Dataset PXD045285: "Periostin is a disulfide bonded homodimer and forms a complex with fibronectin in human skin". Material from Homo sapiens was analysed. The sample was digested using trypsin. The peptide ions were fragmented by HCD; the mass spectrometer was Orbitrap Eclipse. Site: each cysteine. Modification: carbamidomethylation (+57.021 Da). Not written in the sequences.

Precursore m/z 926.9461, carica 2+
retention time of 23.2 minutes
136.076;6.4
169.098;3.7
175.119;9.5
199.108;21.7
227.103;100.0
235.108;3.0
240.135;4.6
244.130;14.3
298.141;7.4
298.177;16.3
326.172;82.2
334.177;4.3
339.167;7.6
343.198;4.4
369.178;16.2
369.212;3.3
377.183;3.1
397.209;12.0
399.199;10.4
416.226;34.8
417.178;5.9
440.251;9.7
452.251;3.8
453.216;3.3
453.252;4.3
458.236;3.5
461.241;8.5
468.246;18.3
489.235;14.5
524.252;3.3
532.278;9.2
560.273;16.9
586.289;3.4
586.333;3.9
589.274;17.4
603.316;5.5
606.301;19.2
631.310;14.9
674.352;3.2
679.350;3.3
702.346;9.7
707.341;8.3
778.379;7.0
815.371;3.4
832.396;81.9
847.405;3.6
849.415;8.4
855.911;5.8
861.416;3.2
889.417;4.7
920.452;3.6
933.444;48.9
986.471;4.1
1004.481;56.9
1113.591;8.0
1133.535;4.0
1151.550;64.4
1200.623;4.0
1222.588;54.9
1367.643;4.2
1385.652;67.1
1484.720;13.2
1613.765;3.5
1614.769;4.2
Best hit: AAPEVYAFATPEW[Trp->Kynurenin]PGSR, fairly high, 90%
Modifications: oxidation to kynurenine on W13
Molecular formula: C85H121N21O26
Precursor mass error: -0.8 ppm
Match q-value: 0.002
Observed mass: 1851.878 Da
Order not fixed by the main ion series: P11-E12, P14-S16
Assignments: 175.119 y1+, 416.226 y4+, 606.301 y5+, 832.396 y7+, 933.444 y8+, 1004.481 y9+, 1151.550 y10+, 1222.588 y11+, 1385.652 y12+, 1484.720 y13+, 1613.765 y14+, 855.911 y15++, 240.135 b3+, 369.178 b4+, 468.246 b5+, 631.310 b6+, 702.346 b7+, 849.415 b8+, 920.452 b9+, 399.199 y4-NH3+, 589.274 y5-NH3+, 815.371 y7-NH3+, 986.471 y9-H2O+, 1133.535 y10-H2O+, 1367.643 y12-H2O+, 847.405 y15-NH3++, 440.251 a5+, 603.316 a6+, 674.352 a7+, 169.098 int(AP), 199.108 int(TP), 227.103 int(PE), 235.108 int(YA), 298.141 int(APE), 326.172 int(PEV), 334.177 int(VYA), 397.209 int(APEV), 417.178 int(PEW[Trp->Kynurenin]), 453.216 int(YAFA), 489.235 int(PEVY), 560.273 int(PEVYA), 707.341 int(PEVYAF), 136.076 imm(Y), 1614.769 y14+ isotope